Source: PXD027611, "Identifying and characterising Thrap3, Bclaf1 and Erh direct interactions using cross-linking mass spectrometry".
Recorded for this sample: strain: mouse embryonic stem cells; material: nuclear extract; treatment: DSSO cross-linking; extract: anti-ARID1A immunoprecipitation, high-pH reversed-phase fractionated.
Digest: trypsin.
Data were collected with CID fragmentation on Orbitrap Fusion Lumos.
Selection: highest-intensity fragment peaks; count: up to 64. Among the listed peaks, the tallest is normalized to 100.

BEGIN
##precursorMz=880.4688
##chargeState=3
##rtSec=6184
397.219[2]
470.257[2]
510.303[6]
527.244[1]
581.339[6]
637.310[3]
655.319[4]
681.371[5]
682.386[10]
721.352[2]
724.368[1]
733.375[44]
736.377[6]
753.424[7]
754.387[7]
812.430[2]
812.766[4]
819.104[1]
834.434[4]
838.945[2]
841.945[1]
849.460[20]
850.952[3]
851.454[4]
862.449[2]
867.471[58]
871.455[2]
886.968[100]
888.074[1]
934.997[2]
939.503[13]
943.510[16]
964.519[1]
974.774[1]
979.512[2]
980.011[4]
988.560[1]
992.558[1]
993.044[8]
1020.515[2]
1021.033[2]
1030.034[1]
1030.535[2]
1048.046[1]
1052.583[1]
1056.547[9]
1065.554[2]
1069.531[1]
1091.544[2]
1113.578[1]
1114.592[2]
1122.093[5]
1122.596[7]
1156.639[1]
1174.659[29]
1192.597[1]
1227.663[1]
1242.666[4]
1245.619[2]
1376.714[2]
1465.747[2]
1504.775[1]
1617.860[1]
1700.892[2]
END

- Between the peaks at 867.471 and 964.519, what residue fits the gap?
  Observed difference: 97.048. Matching residue: proline (P). Residue mass: 97.053.

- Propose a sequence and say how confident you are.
  SVPQGWVLPPLPSNDIWATAIQLH, probability 99%

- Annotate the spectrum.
  397.22: y3
470.26: y8^2+
510.30: y4
527.24: int(PSNDI)
581.34: y5
637.31: b6-H2O
655.32: b6
681.37: int(PQGWVL)
682.39: y6
724.37: y13-H2O^2+
733.38: y13^2+
736.38: b7-H2O
753.42: y7
754.39: b7
849.46: b8-H2O
851.45: y23^3+
867.47: b8
886.97: y16^2+
935.00: y17-NH3^2+
939.50: y8
943.51: y17^2+
964.52: b9
993.04: y18^2+
1052.58: y9
1114.59: y20^2+
1156.64: b11-H2O
1174.66: b11
1465.75: y13
1700.89: b16